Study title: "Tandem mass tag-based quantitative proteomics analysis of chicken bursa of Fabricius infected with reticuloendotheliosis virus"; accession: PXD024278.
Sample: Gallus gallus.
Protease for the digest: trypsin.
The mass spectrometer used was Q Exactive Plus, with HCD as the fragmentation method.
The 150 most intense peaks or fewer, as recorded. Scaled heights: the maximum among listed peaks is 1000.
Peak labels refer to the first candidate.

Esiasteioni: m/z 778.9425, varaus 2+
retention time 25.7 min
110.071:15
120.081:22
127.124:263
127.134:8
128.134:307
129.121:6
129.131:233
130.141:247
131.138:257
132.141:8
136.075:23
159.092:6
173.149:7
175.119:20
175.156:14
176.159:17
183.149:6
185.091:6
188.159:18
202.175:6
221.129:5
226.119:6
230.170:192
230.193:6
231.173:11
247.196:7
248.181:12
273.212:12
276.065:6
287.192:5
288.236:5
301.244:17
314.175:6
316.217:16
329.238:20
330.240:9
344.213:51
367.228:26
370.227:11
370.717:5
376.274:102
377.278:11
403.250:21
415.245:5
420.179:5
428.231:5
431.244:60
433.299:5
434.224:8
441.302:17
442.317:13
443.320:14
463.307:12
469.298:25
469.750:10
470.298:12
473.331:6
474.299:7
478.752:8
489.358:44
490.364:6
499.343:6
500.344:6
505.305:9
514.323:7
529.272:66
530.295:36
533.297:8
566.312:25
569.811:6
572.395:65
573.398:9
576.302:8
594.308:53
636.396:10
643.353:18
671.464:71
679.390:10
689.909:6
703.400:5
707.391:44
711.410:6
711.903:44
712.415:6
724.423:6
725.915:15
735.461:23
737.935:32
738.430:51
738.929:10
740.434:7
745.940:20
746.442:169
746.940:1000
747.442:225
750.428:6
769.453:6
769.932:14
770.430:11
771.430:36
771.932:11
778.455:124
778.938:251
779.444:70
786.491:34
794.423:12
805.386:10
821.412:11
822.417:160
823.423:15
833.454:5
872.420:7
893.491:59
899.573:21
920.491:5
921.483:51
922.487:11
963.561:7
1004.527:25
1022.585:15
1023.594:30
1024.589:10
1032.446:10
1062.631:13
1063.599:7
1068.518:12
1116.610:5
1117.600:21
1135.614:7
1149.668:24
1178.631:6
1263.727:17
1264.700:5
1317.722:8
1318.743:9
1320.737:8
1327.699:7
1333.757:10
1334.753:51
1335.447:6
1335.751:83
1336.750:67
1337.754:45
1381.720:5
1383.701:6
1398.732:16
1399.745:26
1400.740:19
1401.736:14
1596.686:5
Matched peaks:
376.27	y1
489.36	y2
636.40	y3
735.46	y4
344.21	b1
431.24	b2
594.31	b3
707.39	b4
822.42	b5
921.48	b6
1068.52	b7
572.40	y3-CH4SO
671.46	y4-CH4SO
786.49	y5-CH4SO
833.45	y5-NH3
899.57	y6-CH4SO
1062.63	y7-CH4SO
1149.67	y8-CH4SO
576.30	b3-H2O
805.39	b5-NH3
1004.53	b7-CH4SO
1117.60	b8-CH4SO
316.22	a1
403.25	a2
566.31	a3
794.42	a5
893.49	a6
746.94	parent-CH4SO 2+
769.93	parent-H2O 2+
778.94	parent 2+
136.08	imm. Y
230.17	tag ion
127.12	reporter
127.13	reporter
128.13	reporter
129.13	reporter
130.14	reporter
131.14	reporter
132.14	reporter 13C
231.17	tag ion 13C
377.28	y1 13C
490.36	y2 13C
573.40	y3-CH4SO 13C
747.44	parent-CH4SO 2+ 13C
770.43	parent-H2O 2+ 13C
779.44	parent 2+ 13C
823.42	b5 13C
922.49	b6 13C
ID: [TMT6plex]-NSYLDVM[Oxidation]LK[TMT6plex]
Assignment confidence: 0.99
Calculated monoisotopic mass: 1555.8686 Da
Precursor mass error: +1.2 ppm
Backbone bonds with an ion: 8 of 8
Precursor neutral mass: 1555.870 Da
Order not shown by the fragments: none